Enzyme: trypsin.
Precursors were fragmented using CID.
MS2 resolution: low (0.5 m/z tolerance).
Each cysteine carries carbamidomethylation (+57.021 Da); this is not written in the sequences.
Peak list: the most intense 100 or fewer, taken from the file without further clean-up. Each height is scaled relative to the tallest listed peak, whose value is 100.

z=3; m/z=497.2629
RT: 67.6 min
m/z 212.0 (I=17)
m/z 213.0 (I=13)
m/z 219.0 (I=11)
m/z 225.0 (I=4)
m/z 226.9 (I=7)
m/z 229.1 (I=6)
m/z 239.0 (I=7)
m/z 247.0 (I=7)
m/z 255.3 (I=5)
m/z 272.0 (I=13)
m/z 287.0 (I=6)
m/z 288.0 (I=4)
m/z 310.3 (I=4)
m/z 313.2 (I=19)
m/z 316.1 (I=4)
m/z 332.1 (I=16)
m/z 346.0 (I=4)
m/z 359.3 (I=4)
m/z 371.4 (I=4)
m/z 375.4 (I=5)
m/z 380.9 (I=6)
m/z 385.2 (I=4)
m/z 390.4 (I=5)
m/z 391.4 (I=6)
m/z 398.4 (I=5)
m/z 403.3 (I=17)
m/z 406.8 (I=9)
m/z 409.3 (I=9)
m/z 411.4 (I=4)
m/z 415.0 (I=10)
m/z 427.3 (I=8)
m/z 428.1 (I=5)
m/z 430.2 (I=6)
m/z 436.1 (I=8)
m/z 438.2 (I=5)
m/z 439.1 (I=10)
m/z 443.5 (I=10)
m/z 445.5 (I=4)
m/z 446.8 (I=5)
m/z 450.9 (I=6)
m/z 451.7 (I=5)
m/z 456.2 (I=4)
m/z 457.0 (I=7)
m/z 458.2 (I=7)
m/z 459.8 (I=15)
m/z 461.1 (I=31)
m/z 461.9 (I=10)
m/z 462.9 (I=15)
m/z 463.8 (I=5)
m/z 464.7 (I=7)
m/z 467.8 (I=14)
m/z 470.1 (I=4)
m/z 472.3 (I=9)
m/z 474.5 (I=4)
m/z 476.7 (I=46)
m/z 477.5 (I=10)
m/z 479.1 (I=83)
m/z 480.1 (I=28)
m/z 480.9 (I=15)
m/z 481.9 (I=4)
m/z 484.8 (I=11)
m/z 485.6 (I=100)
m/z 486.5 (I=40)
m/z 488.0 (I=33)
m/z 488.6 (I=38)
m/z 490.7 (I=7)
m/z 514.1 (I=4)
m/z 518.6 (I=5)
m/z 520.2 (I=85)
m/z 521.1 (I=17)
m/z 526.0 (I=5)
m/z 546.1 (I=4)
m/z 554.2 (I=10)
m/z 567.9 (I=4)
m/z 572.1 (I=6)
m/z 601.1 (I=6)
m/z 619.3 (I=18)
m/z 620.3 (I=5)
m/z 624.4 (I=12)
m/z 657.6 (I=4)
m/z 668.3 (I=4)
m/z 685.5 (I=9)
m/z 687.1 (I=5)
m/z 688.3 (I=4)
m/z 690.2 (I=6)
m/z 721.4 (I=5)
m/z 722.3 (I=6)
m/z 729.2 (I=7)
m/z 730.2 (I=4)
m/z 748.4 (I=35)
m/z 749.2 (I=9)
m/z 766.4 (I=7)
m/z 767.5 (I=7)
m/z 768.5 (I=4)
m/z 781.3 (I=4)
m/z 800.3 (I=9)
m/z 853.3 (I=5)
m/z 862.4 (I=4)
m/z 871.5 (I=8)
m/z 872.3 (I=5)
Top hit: EITDILDAVGNTTK
Match probability: 65%
Other candidates: EITDLLDAVGNTTK (30%)
These differ only by I and L, which have the same mass.
Identified fragments (best match):
* 316.1 = a3+
* 332.1 = y3-NH3+
* 403.3 = y8++
* 436.1 = b8++
* 459.8 = y9++
* 476.7 = b9-H2O++
* 485.6 = b9++
* 520.2 = y5+
* 521.1 = y5+ iso1
* 554.2 = b5-H2O+
* 619.3 = y6+
* 620.3 = y6+ iso1
* 624.4 = y12++
* 685.5 = b6+
* 690.2 = y7+
* 800.3 = b7+
* 871.5 = b8+
* 872.3 = b8+ iso1